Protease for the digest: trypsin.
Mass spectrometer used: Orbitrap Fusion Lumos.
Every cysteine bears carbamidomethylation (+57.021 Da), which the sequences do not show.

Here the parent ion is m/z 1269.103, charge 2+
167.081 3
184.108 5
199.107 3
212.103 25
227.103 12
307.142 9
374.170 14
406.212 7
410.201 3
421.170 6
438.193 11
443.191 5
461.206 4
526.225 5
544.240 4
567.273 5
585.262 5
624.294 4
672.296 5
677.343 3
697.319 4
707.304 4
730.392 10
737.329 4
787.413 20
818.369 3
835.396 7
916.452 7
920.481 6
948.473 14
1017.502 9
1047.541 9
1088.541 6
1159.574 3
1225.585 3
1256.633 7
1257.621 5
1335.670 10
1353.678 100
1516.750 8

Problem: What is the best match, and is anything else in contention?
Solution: FTPNPEFSTYPPAATEGPNIVCK, confident, 99%

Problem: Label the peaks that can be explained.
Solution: y2 (307.142), y3 (406.212), y6 (730.392), y7 (787.413), y8 (916.452), y9 (1017.502), y10 (1088.541), y11 (1159.574), y12 (1256.633), y13 (1353.678), y13(2+) (677.343), y14 (1516.750), y13-H2O (1335.670), b4-NH3 (443.191), internal PN-CO (184.108), internal TP (199.107), internal PN (212.103), internal PE (227.103), internal PEF (374.170), internal TPNP (410.201), internal PEFS (461.206), internal PPAATE (567.273), internal PNPEF (585.262), internal PNPEFS (672.296)

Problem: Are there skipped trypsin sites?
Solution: None.

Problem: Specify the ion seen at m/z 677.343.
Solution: The peak at m/z 677.343 is assigned to y13(2+), which represents the last 13 residues (PPAATEGPNIVCK), charge 2+.

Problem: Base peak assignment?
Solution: The peak at m/z 1353.678 is the ion y13, which here means the last 13 residues (PPAATEGPNIVCK), charge 1+.

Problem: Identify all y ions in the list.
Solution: y2, y3, y6, y7, y8, y9, y10, y11, y12, y13 and y14.